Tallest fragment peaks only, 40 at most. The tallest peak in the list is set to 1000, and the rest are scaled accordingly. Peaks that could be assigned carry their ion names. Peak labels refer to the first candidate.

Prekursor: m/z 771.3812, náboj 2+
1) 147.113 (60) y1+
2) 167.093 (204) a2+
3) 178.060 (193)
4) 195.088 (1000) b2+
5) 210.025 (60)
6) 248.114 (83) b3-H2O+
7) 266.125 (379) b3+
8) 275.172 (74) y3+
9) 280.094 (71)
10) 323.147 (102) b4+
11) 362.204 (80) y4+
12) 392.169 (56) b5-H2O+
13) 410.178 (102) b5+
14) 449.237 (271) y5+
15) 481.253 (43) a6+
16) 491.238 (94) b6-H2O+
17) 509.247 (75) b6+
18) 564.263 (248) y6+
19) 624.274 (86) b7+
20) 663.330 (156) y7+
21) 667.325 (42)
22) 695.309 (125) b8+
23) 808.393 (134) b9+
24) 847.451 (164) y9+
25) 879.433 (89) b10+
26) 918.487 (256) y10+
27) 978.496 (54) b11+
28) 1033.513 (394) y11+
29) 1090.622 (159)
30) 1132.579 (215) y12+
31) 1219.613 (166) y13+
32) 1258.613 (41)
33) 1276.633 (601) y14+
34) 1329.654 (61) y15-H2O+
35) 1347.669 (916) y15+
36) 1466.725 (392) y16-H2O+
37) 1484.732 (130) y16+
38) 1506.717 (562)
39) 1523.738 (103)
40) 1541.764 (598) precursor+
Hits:
* GHAGSVDAIAVDSSGAK (99%)
Modified residues: none | Matched intensity: 86% | Bond coverage: 15 of 16 | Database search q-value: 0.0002 | Source protein: Ribosome biogenesis protein WDR12 (Wdr12, Q9JJA4) | Residues: 187-203 | Protein's organism: Mus musculus | Neutral mass: 1540.748 Da | Order not fixed by the main ion series: G15-A16

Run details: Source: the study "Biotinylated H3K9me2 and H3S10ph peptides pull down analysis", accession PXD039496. Sampled organism(s): Mus musculus. Experimental condition: strain: EGFP-SSC cell line; material: spermatogonial stem cell lysate; treatment: H3S10ph peptide bait; time: 48 h differentiation co-culture; extract: biotin-streptavidin peptide pull-down, on-bead digest. Enzyme used for proteolysis: trypsin. Run on Orbitrap Fusion Lumos. Fragments with a clear isotope pattern were recalculated as singly charged ions.